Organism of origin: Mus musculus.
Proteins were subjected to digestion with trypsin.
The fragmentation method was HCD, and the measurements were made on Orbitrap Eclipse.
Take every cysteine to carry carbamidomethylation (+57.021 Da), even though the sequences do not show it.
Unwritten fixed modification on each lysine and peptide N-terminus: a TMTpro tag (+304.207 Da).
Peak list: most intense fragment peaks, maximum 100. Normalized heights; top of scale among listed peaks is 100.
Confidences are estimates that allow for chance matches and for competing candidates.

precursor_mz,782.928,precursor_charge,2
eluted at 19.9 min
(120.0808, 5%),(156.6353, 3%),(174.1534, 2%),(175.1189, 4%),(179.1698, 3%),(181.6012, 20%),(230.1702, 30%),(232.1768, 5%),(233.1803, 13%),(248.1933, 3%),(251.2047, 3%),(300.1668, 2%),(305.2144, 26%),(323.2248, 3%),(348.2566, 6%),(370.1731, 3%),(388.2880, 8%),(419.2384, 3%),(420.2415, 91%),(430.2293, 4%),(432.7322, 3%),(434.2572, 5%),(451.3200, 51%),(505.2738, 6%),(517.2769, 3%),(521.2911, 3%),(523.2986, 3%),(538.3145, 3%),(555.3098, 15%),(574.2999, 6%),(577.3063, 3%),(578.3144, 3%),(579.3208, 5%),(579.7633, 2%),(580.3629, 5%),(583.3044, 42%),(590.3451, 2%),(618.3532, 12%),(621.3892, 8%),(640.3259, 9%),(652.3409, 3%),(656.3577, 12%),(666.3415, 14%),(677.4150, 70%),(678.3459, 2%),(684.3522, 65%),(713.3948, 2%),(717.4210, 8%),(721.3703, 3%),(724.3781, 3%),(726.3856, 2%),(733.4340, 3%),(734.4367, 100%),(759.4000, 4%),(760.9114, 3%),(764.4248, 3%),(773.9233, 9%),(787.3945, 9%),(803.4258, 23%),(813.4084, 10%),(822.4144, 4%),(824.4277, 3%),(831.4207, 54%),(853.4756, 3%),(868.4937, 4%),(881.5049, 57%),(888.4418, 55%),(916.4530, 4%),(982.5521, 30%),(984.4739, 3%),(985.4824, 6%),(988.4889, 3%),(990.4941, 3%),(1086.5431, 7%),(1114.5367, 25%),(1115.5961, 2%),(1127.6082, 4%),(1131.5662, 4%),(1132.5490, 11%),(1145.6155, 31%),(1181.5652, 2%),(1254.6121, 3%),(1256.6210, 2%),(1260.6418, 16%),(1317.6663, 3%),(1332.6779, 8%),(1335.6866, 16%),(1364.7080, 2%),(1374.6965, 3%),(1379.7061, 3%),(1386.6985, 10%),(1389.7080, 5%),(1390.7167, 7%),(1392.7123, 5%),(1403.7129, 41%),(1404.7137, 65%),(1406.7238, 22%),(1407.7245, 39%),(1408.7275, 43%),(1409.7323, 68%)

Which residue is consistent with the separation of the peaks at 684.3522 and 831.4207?
The gap comes to 147.0685. The residue that fits is phenylalanine (F), residue mass 147.0684.

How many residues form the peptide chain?
8 residues in total.

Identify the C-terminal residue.
K, that is, lysine.

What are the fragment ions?
734.44 [y4], 420.24 [b1], 677.42 [y3], 684.35 [b3], 881.50 [y5], 888.44 [b5], 831.42 [b4], 451.32 [y1], 583.30 [b2], 1145.62 [y7], 982.55 [y6], 305.21 [tag ion], 1114.54 [b7], 803.43 [a4], 555.31 [a2], 666.34 [b3-H2O], 656.36 [a3], 813.41 [b4-H2O], 773.92 [parent-H2O(2+)], 1086.54 [a7], 120.08 [imm. F], 580.36 [y2], 1127.61 [y7-H2O]

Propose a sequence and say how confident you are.
DYTFGPEK [99%]

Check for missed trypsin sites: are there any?
Missed sites: 0.

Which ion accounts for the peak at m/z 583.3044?
The ion observed at m/z 583.3044 is b2. It represents the first 2 residues (DY), charge 1+.